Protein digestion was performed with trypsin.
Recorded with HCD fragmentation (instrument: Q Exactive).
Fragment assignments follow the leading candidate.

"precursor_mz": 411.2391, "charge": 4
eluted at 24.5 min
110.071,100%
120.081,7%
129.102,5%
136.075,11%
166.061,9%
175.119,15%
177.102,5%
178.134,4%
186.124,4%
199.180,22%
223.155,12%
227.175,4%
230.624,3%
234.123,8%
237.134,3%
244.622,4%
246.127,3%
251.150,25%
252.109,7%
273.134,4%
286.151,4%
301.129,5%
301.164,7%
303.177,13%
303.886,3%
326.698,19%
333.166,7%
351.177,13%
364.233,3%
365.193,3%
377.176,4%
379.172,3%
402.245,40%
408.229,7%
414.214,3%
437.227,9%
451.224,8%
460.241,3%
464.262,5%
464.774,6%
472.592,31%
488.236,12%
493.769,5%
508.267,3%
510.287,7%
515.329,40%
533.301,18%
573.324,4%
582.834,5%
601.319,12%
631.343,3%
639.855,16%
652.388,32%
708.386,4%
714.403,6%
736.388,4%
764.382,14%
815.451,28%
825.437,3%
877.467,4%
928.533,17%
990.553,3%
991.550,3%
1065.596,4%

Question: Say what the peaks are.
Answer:
110.07	immonium H
136.08	immonium Y
175.12	y1
199.18	a2
223.16	int LH-CO
227.18	b2
237.13	int VH
251.15	int LH
252.11	int HN
273.13	int YH-CO
286.15	y2-NH3
301.13	int YH
303.18	y2
326.70	y5 2+
351.18	int HNV
364.23	b3
365.19	int LHN
402.25	y3
408.23	y6 2+
414.21	int HLY
464.26	int LHNV
464.77	y7 2+
472.59	y11 3+
488.24	int HNVH
510.29	y12 3+
515.33	y4
533.30	y8 2+
582.83	y9 2+
631.34	y10-NH3 2+
639.86	y10 2+
652.39	y5
708.39	y11 2+
714.40	b6
815.45	y6
928.53	y7
990.55	b8
991.55	b8 isotope
1065.60	y8

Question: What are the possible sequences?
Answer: ILHNVHLYHIVQR
Confidence in the match: 0.99

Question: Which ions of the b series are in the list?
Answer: b2, b3, b6 and b8.

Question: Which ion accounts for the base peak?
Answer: m/z 110.071 is identified as immonium H, representing the immonium ion of histidine.